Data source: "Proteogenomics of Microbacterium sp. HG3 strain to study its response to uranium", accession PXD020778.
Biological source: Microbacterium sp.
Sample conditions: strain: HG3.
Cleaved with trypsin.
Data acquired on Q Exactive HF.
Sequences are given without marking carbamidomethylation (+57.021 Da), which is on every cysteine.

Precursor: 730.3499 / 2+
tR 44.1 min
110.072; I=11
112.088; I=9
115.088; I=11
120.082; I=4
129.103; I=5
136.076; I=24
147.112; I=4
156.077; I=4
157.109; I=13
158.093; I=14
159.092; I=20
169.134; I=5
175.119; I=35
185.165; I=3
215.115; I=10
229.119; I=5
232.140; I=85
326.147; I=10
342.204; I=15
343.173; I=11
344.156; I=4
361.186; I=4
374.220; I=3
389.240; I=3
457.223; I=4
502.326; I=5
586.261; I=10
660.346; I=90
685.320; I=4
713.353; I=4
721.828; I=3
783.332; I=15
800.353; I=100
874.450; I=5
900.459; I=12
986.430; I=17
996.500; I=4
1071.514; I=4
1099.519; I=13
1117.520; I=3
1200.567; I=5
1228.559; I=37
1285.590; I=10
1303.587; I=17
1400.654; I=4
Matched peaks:
y_1 +R: 175.119
y_2 +G: 232.140
y_3 +E: 361.186
y_5 +WI: 660.346
y_7 +VD: 874.450
y_9 +NE: 1117.520
y_11 +GE: 1303.587
b_3 +RGE: 343.173
b_4 +N: 457.223
b_5 +E: 586.261
b_6 +V: 685.320
b_7 +D: 800.353
b_8 +W: 986.430
b_9 +I: 1099.519
b_10 +E: 1228.559
b_11 +G: 1285.590
y_1-H2O: 157.109
y_1-NH3: 158.093
y_2-NH3: 215.115
y_3-NH3: 344.156
b_3-NH3: 326.147
b_7-NH3: 783.332
a_10: 1200.567
precursor-NH3++: 721.828
int(EV): 229.119
imm. R-NH3: 112.088
imm. W: 159.092
Putative peptide: RGENEVDWIEGR
Estimated confidence: 99%
Modified residues: none
Calculated mass: 1458.6852 Da
Mass error: +0.1 ppm
Cleavages seen: 10 of 11
Neutral mass: 1458.685 Da
Order taken from the database: G2-E3